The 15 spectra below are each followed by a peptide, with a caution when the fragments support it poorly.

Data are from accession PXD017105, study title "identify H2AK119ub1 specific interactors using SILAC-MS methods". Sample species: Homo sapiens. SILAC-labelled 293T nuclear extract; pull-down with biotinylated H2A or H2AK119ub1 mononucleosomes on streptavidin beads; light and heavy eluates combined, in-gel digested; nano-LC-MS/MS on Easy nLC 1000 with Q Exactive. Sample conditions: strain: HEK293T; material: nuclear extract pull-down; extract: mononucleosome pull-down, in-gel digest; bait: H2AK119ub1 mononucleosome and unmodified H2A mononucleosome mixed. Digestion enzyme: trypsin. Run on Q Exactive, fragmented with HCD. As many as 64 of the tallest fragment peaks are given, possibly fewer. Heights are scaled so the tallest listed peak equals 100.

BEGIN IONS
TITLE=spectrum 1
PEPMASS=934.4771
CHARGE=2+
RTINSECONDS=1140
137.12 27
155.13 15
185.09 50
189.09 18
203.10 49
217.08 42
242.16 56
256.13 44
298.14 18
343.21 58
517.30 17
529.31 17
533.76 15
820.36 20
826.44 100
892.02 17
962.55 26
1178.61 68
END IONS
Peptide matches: {"TTASSELSEK(+8)PAESVTSK(+8)": "90%"}
Chemical formula: C64[13C]12H130N16[15N]4O33
Error: +0.2 ppm
Explained intensity: 90%
Protein match: Centromere protein U (CENPU, Q71F23)
Identified fragments: y1 155.13 | y2 242.16 | y3 343.21 | y5 529.31 | y8 826.44 | y9 962.55 | y11 1178.61 | b2 203.10 | y1-H2O 137.12 | b2-H2O 185.09 | b3-H2O 256.13 | internal-TS 189.09 | internal-SE 217.08 | internal-PAE 298.14

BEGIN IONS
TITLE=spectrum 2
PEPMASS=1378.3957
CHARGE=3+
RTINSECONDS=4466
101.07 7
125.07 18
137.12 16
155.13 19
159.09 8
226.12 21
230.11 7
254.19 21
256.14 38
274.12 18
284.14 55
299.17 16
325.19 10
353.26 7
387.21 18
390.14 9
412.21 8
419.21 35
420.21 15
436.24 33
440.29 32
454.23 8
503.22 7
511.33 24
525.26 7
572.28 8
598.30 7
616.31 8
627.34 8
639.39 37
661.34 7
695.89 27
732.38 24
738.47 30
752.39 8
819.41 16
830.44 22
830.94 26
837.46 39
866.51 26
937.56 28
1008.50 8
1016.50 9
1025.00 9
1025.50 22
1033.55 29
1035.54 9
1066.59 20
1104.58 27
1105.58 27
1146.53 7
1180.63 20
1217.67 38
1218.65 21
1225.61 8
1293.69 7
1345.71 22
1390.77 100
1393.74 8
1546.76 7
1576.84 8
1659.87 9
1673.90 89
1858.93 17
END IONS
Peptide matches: {"K(+8)GAGNPQASTLALQSNITQC(cam)LLGQPWPLNEAQVQASVVK(+8)": "99%"}
Chemical formula: C167[13C]12H294N48[15N]4O57S
Error: -1.4 ppm
Explained intensity: 86%
Protein match: Treacle protein (TCOF1, Q13428)
Identified fragments: y1 155.13 | y2 254.19 | y3 353.26 | y4 440.29 | y5 511.33 | y6 639.39 | y7 738.47 | y8 866.51 | y9 937.56 | y10 1066.59 | y11 1180.63 | y12 1293.69 | y13 1390.77 | y13²⁺ 695.89 | y14 1576.84 | y15 1673.90 | y15²⁺ 837.46 | b5 436.24 | b7 661.34 | b8 732.38 | b9 819.41 | b11 1033.55 | b12 1104.58 | b13 1217.67 | b14 1345.71 | b17 1659.87 | b17²⁺ 830.44 | b20²⁺ 1025.00 | y1-H2O 137.12 | b5-NH3 419.21 | b20-NH3²⁺ 1016.50 | internal-PQ 226.12 | internal-TQ 230.11 | internal-PW-CO 256.14 | internal-C(cam)L 274.12 | internal-PW 284.14 | internal-LGQ 299.17 | internal-PLN 325.19 | internal-C(cam)LL 387.21 | internal-TQC(cam) 390.14 | imm(Q) 101.07 | imm(W) 159.09 | b17²⁺ 13C 830.94 | b20²⁺ 13C 1025.50 | b12 13C 1105.58

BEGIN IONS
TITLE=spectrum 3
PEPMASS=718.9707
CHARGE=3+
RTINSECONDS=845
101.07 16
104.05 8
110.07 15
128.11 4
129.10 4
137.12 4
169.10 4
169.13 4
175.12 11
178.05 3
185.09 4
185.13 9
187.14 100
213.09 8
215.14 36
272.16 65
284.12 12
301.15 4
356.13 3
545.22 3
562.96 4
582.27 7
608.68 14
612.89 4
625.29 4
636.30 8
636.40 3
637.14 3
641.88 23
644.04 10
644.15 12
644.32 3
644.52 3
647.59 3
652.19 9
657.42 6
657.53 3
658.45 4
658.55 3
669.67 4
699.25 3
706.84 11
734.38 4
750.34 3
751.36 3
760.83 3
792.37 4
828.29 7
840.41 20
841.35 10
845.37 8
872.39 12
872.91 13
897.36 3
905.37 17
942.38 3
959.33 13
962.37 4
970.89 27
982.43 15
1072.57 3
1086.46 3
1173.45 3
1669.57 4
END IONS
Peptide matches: {"TLMEC(cam)C(cam)R(+10)PDHGYTHDSR(+10)": "99%"}
Chemical formula: C73[13C]12H131N21[15N]8O30S3
Error: -1.9 ppm
Explained intensity: 52%
Protein match: E3 ubiquitin-protein ligase TRIP12 (TRIP12, Q14669)
Identified fragments: y1 185.13 | y2 272.16 | y5 625.29 | y7 845.37 | y8 982.43 | y12²⁺ 760.83 | y14²⁺ 905.37 | y15²⁺ 970.89 | y15³⁺ 647.59 | b2 215.14 | b9 1173.45 | b15²⁺ 942.38 | y3-H2O²⁺ 185.09 | y15-NH3²⁺ 962.37 | a2 187.14 | internal-PD 213.09 | imm(M) 104.05 | imm(H) 110.07

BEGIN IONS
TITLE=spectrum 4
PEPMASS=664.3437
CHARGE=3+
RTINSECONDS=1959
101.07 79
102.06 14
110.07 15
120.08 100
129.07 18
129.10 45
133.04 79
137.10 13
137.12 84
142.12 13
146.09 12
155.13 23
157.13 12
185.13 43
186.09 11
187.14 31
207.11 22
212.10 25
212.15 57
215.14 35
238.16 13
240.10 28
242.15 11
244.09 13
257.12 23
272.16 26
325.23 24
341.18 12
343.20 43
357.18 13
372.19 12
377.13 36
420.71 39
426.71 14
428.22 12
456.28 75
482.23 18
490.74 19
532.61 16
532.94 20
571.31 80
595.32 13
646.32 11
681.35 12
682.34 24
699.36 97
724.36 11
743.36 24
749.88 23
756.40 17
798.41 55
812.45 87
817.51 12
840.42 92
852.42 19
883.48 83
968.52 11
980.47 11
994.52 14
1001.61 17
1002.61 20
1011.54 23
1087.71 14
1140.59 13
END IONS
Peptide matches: {"LTK(+8)EDEQQQALQDIASR(+10)": "99%"}
Chemical formula: C69[13C]12H137N19[15N]6O32
Error: +0.3 ppm
Explained intensity: 45%
Protein match: DNA ligase 3 (LIG3, P49916)
Identified fragments: y1 185.13 | y2 272.16 | y3 343.20 | y4 456.28 | y5 571.31 | y6 699.36 | y7 812.45 | y8 883.48 | y9 1011.54 | b2 215.14 | b5 595.32 | b6 724.36 | b7 852.42 | b7²⁺ 426.71 | b8 980.47 | b8²⁺ 490.74 | y6-H2O 681.35 | y6-NH3 682.34 | y6-H2O²⁺ 341.18 | y9-NH3 994.52 | b8-NH3²⁺ 482.23 | a2 187.14 | internal-LQD 357.18 | imm(Q) 101.07 | imm(E) 102.06

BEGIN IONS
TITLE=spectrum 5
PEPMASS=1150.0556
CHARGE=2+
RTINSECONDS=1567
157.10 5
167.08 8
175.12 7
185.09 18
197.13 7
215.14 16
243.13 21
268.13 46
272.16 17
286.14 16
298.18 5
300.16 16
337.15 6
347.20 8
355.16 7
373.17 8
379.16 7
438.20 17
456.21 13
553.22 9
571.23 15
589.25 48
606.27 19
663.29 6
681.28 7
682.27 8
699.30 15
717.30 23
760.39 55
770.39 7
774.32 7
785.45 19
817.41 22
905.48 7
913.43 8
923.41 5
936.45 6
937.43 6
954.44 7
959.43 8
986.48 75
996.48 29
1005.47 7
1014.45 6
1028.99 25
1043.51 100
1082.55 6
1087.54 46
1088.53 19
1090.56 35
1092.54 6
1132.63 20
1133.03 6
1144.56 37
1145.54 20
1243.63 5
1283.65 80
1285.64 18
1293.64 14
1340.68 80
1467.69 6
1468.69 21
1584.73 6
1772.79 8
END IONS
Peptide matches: {"LEPSTSTDQPVTPE(cam)PTSQATR": "35%"}
Identified fragments: y1 175.12 | y3 347.20 | y7 760.39 | y9 1043.51 | y10 1144.56 | y11 1243.63 | y12 1340.68 | y19²⁺ 1028.99 | b2 243.13 | b9 959.43 | a2 215.14 | internal-PST-H2O 268.13 | internal-PST 286.14 | internal-PVT 298.18 | internal-PSTS 373.17 | internal-PSTSTD 589.25

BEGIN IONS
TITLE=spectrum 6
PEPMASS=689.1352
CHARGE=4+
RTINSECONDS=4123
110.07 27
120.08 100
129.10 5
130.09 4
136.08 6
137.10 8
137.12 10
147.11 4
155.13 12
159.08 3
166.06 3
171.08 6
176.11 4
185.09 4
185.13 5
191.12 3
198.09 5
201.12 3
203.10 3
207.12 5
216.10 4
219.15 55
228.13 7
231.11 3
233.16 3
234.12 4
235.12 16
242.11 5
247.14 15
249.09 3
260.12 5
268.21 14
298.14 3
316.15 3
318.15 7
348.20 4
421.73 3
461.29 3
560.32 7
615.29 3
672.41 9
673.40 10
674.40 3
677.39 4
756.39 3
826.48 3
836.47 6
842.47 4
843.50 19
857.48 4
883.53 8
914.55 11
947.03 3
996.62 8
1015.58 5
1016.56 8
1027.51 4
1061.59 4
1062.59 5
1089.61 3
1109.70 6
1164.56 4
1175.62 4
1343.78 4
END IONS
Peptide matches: {"VFTSAAFHELGLHPHLISTINTVLK(+8)": "90%"}
Chemical formula: C122[13C]6H201N31[15N]2O34
Error: -1.4 ppm
Explained intensity: 63%
Protein match: ATP-dependent DNA helicase DDX31 (DDX31, Q9H8H2)
Identified fragments: y1 155.13 | y2 268.21 | y8 883.53 | y9 996.62 | y10 1109.70 | y12²⁺ 672.41 | y18²⁺ 1015.58 | y18³⁺ 677.39 | y23³⁺ 836.47 | b2 247.14 | y1-H2O 137.12 | a2 219.15 | internal-SA 159.08 | internal-NT-H2O 198.09 | internal-IS 201.12 | internal-HP-CO 207.12 | internal-NT 216.10 | internal-IN 228.13 | internal-HP 235.12 | internal-TSA-H2O 242.11 | internal-TSA 260.12 | internal-PHLI 461.29 | imm(H) 110.07 | imm(F) 120.08

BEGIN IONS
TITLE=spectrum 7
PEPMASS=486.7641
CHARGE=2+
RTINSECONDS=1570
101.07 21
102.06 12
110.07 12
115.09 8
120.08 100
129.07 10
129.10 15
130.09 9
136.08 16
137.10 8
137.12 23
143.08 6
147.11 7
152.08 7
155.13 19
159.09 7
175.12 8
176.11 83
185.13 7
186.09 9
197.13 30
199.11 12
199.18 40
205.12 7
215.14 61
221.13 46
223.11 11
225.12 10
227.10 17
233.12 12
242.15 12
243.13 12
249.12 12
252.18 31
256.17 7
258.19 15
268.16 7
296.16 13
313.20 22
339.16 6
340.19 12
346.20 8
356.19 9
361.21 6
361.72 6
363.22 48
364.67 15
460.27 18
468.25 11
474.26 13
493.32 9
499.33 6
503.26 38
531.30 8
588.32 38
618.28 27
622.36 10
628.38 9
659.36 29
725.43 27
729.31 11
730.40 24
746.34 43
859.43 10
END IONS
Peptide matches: {"ELAAGAFGTK(+8)": "99%"}
Chemical formula: C37[13C]6H69N9[15N]2O14
Error: -3.2 ppm
Explained intensity: 33%
Protein match: Helicase-like transcription factor (HLTF, Q14527)
Identified fragments: y1 155.13 | y2 256.17 | y3 313.20 | y4 460.27 | y5 531.30 | y6 588.32 | y7 659.36 | y8 730.40 | b2 243.13 | y1-H2O 137.12 | b2-H2O 225.12 | b3-H2O 296.16 | a1 102.06 | a2 215.14 | imm(F) 120.08

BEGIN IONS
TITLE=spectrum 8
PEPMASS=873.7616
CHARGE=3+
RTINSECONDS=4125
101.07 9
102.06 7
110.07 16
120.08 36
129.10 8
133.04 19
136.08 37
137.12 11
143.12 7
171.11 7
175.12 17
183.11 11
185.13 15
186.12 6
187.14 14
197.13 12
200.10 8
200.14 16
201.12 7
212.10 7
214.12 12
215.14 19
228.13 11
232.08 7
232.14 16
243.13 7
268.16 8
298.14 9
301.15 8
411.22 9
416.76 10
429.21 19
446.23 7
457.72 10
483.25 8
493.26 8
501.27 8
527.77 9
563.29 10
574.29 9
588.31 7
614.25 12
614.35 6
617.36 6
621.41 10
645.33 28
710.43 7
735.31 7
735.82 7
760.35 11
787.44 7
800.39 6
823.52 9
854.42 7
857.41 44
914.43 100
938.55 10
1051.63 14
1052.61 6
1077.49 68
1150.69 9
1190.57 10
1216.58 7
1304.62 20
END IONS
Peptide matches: {"ITAQSIEELC(cam)AVNLYGPDAQVD(cam)R": "70%"}
Identified fragments: y1 175.12 | y3 446.23 | y4 574.29 | y5 645.33 | y7 857.41 | y7²⁺ 429.21 | y8 914.43 | y8²⁺ 457.72 | y9 1077.49 | y10 1190.57 | y11 1304.62 | b2 215.14 | b5 501.27 | b6 614.35 | b11 1216.58 | b2-H2O 197.13 | b3-H2O 268.16 | b5-H2O 483.25 | b8-H2O 854.42 | a2 187.14 | internal-AV-CO 143.12 | internal-AV 171.11 | internal-SI-H2O 183.11 | internal-VN-CO 186.12 | internal-AQ 200.10 | internal-NL-CO 200.14 | internal-SI 201.12 | internal-VN 214.12 | internal-NL 228.13 | internal-C(cam)A 232.08 | internal-IE 243.13 | internal-TAQ 301.15 | imm(Q) 101.07 | imm(E) 102.06 | imm(C(cam)) 133.04 | imm(Y) 136.08

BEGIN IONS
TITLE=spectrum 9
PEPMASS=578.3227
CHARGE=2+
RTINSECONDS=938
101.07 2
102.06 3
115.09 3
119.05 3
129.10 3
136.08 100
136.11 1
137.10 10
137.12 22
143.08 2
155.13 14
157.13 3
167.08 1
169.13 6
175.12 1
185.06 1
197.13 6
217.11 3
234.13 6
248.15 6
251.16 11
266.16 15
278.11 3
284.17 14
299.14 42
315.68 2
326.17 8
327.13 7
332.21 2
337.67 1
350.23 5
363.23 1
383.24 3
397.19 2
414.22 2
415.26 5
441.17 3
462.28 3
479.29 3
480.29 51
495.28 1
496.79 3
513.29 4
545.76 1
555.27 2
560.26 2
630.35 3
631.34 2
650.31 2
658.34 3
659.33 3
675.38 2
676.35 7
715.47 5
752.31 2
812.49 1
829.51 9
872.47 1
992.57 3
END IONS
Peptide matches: {"YYNK(+8)VPVEK(+8)": "99%"}
Chemical formula: C42[13C]12H82N8[15N]4O15
Error: +0.2 ppm
Explained intensity: 83%
Protein match: DNA topoisomerase 1 (TOP1, P11387)
Identified fragments: y1 155.13 | y2 284.17 | y3 383.24 | y4 480.29 | y6 715.47 | y7 829.51 | y7²⁺ 415.26 | y8 992.57 | y8²⁺ 496.79 | b2 327.13 | b3 441.17 | b5 676.35 | b7 872.47 | y1-H2O 137.12 | y2-H2O 266.16 | y4-H2O 462.28 | y7-NH3 812.49 | b4-NH3 560.26 | b5-H2O 658.34 | a2 299.14 | internal-VP-CO 169.13 | internal-VP 197.13 | internal-NK(+8) 251.16 | internal-YN 278.11 | internal-PVE 326.17 | internal-NK(+8)V 350.23 | internal-YNK(+8) 414.22 | internal-YNK(+8)V 513.29 | imm(E) 102.06 | imm(Y) 136.08

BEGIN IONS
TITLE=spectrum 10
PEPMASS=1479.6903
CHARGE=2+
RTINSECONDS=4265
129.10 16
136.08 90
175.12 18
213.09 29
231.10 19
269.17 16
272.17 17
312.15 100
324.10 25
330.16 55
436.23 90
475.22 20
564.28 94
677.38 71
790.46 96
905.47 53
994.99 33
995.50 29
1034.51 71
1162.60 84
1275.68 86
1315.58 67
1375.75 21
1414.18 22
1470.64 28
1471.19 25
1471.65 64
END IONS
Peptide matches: unknown

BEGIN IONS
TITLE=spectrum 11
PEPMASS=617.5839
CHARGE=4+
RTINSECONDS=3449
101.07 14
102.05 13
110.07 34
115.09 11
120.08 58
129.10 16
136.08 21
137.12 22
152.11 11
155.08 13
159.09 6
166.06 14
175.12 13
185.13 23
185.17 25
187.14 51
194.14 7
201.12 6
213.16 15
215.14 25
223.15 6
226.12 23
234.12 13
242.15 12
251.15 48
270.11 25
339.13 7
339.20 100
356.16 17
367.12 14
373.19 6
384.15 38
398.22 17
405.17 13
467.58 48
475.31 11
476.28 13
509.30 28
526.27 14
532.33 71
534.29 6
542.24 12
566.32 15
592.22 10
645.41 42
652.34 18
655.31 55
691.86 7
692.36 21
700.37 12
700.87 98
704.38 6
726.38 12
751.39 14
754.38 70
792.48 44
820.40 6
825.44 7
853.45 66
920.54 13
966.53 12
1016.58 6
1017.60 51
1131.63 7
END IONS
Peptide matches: {"LHFQEVVLTPGDNPQFLGK(+8)PGR(+10)": "99%"}
Chemical formula: C100[13C]12H173N25[15N]6O31
Error: -3.0 ppm
Explained intensity: 83%
Protein match: TATA box-binding protein-associated factor RNA polymerase I subunit C (TAF1C, Q15572)
Identified fragments: y1 185.13 | y2 242.15 | y3 339.20 | y4 475.31 | y5 532.33 | y6 645.41 | y7 792.48 | y8 920.54 | y9 1017.60 | y9²⁺ 509.30 | y10 1131.63 | y10²⁺ 566.32 | y12²⁺ 652.34 | y13²⁺ 700.87 | y13³⁺ 467.58 | y14²⁺ 751.39 | b2 251.15 | b3 398.22 | b4 526.27 | b5 655.31 | b6 754.38 | b7 853.45 | b8 966.53 | b9²⁺ 534.29 | y13-H2O²⁺ 691.86 | y13-NH3²⁺ 692.36 | a2 223.15 | internal-PG 155.08 | internal-VL-CO 185.17 | internal-LT-CO 187.14 | internal-GK(+8) 194.14 | internal-VL 213.16 | internal-LT 215.14 | internal-PQ 226.12 | internal-PGD 270.11 | internal-PQF 373.19 | internal-PGDN 384.15 | internal-FQE 405.17 | imm(Q) 101.07 | imm(E) 102.05 | imm(H) 110.07 | imm(F) 120.08

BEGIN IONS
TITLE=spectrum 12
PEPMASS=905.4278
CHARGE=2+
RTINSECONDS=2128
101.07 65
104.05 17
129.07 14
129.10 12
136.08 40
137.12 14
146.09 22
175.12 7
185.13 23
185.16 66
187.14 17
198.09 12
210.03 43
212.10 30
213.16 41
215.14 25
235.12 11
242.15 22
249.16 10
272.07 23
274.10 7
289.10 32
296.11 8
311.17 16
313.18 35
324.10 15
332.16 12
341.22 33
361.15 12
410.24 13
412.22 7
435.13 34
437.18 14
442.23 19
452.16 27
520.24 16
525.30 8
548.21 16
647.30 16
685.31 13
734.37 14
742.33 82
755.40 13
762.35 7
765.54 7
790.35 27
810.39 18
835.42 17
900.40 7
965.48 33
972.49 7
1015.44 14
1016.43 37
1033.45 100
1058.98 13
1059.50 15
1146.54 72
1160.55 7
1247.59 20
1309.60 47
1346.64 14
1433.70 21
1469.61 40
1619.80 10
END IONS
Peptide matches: {"VIQC(cam)YIQYGNEEQR(+10)": "99%"}
Chemical formula: C71[13C]6H118N18[15N]4O26S
Error: +1.1 ppm
Explained intensity: 55%
Protein match: Pumilio homolog 3 (PUM3, Q15397)
Identified fragments: y1 185.13 | y2 313.18 | y3 442.23 | y5 685.31 | y6 742.33 | y8 1033.45 | y9 1146.54 | y10 1309.60 | b2 213.16 | b3 341.22 | y8-H2O 1015.44 | y8-NH3 1016.43 | y12-H2O²⁺ 790.35 | a2 185.16 | internal-IQ 242.15 | internal-QC(cam) 289.10 | internal-C(cam)Y-CO 296.11 | internal-C(cam)Y 324.10 | internal-C(cam)YI 437.18 | internal-QC(cam)Y 452.16 | imm(Q) 101.07 | imm(Y) 136.08

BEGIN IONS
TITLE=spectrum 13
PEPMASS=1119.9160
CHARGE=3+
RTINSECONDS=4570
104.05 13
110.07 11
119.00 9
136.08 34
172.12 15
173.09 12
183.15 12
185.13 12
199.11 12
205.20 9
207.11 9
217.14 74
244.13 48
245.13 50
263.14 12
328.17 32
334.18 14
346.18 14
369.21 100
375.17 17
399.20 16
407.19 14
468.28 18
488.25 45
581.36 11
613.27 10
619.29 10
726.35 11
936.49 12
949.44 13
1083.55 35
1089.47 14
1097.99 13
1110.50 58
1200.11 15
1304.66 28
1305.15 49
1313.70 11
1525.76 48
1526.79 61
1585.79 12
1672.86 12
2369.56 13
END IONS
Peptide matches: {"MITAAYVPLPTYHNLFPDSMTATQLLVPSR(+10)": "90%"}
Chemical formula: C147[13C]6H239N33[15N]4O43S2
Error: +2.5 ppm
Explained intensity: 59%
Protein match: RNA-binding protein 39 (RBM39, Q14498)
Identified fragments: y1 185.13 | y3 369.21 | y4 468.28 | y5 581.36 | y12 1313.70 | y15 1672.86 | y23²⁺ 1304.66 | b2 245.13 | b3 346.18 | b5 488.25 | b3-H2O 328.17 | b4-H2O 399.20 | a2 217.14 | internal-TA 173.09 | internal-PT 199.11 | internal-TAA 244.13 | internal-YV 263.14 | internal-AYV 334.18 | internal-TAAY 407.19 | internal-PTYHN 613.27 | internal-PTYHNL 726.35 | imm(M) 104.05 | imm(H) 110.07 | imm(Y) 136.08

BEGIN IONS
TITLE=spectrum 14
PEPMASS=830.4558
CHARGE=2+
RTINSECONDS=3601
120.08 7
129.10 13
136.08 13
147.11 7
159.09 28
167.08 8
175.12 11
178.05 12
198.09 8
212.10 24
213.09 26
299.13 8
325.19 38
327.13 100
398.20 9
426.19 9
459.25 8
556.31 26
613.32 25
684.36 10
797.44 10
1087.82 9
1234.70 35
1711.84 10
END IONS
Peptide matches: {"(+26)-EGNVPNIIIAGPPGTGK": "90%"}
Error: -1.3 ppm
Explained intensity: 77%
Protein match: Replication factor C subunit 2 (RFC2, P35250)
Identified fragments: y1 147.11 | y5 459.25 | y6 556.31 | y7 613.32 | y8 684.36 | y9 797.44 | y13 1234.70 | b2 213.09 | b3 327.13 | b4 426.19 | y1-H2O 129.10 | a3 299.13 | a4 398.20 | internal-PN 212.10 | internal-PNI 325.19

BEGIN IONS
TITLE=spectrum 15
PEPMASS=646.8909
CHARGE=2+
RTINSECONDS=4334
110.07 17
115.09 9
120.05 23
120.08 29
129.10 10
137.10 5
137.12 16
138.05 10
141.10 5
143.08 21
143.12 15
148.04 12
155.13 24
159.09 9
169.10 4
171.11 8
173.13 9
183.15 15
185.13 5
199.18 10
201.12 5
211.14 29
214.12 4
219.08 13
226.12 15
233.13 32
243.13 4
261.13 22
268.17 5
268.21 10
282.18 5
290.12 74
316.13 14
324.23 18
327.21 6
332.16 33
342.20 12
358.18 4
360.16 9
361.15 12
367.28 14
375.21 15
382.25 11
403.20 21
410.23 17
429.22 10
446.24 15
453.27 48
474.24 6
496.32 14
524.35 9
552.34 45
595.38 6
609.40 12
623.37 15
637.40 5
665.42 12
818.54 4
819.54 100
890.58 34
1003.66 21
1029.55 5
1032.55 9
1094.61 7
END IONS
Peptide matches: {"AAM(ox)LAPLLEVIK(+8)": "99%"}
Chemical formula: C53[13C]6H105N11[15N]2O16S
Error: +0.6 ppm
Explained intensity: 58%
Protein match: Bifunctional 3'-5' exonuclease/ATP-dependent helicase WRN (WRN, Q14191)
Identified fragments: y1 155.13 | y2 268.21 | y3 367.28 | y4 496.32 | y5 609.40 | y7 819.54 | y8 890.58 | y9 1003.66 | b2 143.08 | b3 290.12 | b4 403.20 | b5 474.24 | y1-H2O 137.12 | b3-CH4SO 226.12 | a2 115.09 | a4 375.21 | a5 446.24 | internal-LAP 282.18 | internal-PLL 324.23 | internal-AM(ox)L 332.16 | internal-LEV 342.20 | internal-M(ox)LAP 429.22 | internal-PLLE 453.27 | internal-PLLEV 552.34 | internal-PLLEVI 665.42